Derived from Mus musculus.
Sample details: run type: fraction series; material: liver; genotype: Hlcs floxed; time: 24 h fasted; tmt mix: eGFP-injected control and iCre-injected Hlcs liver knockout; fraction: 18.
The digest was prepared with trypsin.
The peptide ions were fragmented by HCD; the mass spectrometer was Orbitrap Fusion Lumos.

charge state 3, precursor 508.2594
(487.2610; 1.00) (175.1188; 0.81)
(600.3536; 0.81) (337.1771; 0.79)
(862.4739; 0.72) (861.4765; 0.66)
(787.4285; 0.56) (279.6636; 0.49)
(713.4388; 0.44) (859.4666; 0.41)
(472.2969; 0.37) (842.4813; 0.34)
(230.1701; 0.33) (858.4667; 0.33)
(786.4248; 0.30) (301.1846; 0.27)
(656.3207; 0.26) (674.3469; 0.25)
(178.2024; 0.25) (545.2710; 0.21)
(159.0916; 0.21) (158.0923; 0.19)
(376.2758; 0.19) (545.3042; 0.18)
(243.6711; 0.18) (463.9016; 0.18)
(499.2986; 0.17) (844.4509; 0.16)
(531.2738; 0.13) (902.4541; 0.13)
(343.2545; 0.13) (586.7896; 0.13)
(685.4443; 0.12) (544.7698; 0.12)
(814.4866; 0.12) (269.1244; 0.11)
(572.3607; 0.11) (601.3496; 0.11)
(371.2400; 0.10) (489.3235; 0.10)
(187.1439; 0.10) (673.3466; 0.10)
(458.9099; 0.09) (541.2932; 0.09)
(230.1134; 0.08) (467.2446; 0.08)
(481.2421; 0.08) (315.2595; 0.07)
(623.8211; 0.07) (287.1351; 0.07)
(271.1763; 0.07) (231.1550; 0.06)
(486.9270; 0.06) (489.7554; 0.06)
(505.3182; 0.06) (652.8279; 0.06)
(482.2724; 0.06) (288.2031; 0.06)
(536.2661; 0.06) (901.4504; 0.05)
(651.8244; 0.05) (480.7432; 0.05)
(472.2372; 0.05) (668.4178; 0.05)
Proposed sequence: (tmt)-RGDDWTQM(ox)LR
Confidence: 0.99
Modifications: a TMT 6/10/11-plex tag on the N-terminus and oxidation on M8
Mass error: +0.2 ppm
Explained intensity: 30%
Organism: Mus musculus
Observed mass: 1521.756 Da
Stretches of unproven order: R1-D3, W5-T6
What each peak is:
(487.2610; 1.00) [?] (175.1188; 0.81) [y1]
(600.3536; 0.81) [?] (337.1771; 0.79) [b4++]
(862.4739; 0.72) [?] (861.4765; 0.66) [?]
(787.4285; 0.56) [?] (279.6636; 0.49) [b3++]
(713.4388; 0.44) [?] (859.4666; 0.41) [?]
(472.2969; 0.37) [?] (842.4813; 0.34) [?]
(230.1701; 0.33) [tag ion] (858.4667; 0.33) [?]
(786.4248; 0.30) [y6-CH4SO] (301.1846; 0.27) [?]
(656.3207; 0.26) [b4-NH3] (674.3469; 0.25) [?]
(178.2024; 0.25) [?] (545.2710; 0.21) [?]
(159.0916; 0.21) [imm. W] (158.0923; 0.19) [y1-NH3]
(376.2758; 0.19) [?] (545.3042; 0.18) [?]
(243.6711; 0.18) [?] (463.9016; 0.18) [?]
(499.2986; 0.17) [y4-CH4SO] (844.4509; 0.16) [?]
(531.2738; 0.13) [?] (902.4541; 0.13) [?]
(343.2545; 0.13) [?] (586.7896; 0.13) [?]
(685.4443; 0.12) [?] (544.7698; 0.12) [b7++]
(814.4866; 0.12) [?] (269.1244; 0.11) [?]
(572.3607; 0.11) [?] (601.3496; 0.11) [?]
(371.2400; 0.10) [y3-CH4SO] (489.3235; 0.10) [?]
(187.1439; 0.10) [?] (673.3466; 0.10) [b4]
(458.9099; 0.09) [?] (541.2932; 0.09) [b3-NH3]
(230.1134; 0.08) [?] (467.2446; 0.08) [?]
(481.2421; 0.08) [?] (315.2595; 0.07) [?]
(623.8211; 0.07) [?] (287.1351; 0.07) [?]
(271.1763; 0.07) [y2-NH3] (231.1550; 0.06) [?]
(486.9270; 0.06) [prec-CH4SO+++] (489.7554; 0.06) [?]
(505.3182; 0.06) [?] (652.8279; 0.06) [?]
(482.2724; 0.06) [?] (288.2031; 0.06) [y2]
(536.2661; 0.06) [?] (901.4504; 0.05) [y7-CH4SO]
(651.8244; 0.05) [?] (480.7432; 0.05) [b6++]
(472.2372; 0.05) [?] (668.4178; 0.05) [?]